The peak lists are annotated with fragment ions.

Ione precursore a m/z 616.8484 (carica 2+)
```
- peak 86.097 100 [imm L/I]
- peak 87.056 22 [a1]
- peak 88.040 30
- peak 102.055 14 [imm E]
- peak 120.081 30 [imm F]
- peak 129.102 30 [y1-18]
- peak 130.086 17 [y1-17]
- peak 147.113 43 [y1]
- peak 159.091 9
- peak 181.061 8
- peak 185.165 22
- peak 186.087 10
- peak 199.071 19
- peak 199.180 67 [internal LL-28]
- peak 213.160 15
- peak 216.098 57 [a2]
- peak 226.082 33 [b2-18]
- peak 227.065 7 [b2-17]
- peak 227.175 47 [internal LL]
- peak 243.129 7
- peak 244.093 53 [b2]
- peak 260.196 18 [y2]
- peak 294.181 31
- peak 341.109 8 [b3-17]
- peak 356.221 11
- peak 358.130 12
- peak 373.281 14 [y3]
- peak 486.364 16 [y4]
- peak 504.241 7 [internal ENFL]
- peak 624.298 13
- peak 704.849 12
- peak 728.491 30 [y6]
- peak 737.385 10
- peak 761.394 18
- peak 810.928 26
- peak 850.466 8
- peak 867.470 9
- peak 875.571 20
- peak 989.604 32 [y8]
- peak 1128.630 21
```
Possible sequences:
#1 NENFLELLIK (0.99)
Mods: none; Calculated mass: 1231.6812 Da; Mass error: +0.8 ppm; Backbone bonds with an ion: 6 of 9; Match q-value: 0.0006; Taxon: Psylliodes chrysocephalus; Neutral mass: 1231.682 Da; Residues whose order the peaks leave open: N1-E2, N3-F4, L5-E6

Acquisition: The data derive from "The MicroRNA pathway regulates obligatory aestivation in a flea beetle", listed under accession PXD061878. Sample source (organism): Psylliodes chrysocephalus. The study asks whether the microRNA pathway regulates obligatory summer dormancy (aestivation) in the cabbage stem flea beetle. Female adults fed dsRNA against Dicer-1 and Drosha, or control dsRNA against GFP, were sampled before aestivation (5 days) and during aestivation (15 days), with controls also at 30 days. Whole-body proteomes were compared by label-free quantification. Sample conditions: material: whole body, adult females (pool of 4). Enzyme: trypsin. The fragmentation method was HCD, and the measurements were made on Q Exactive.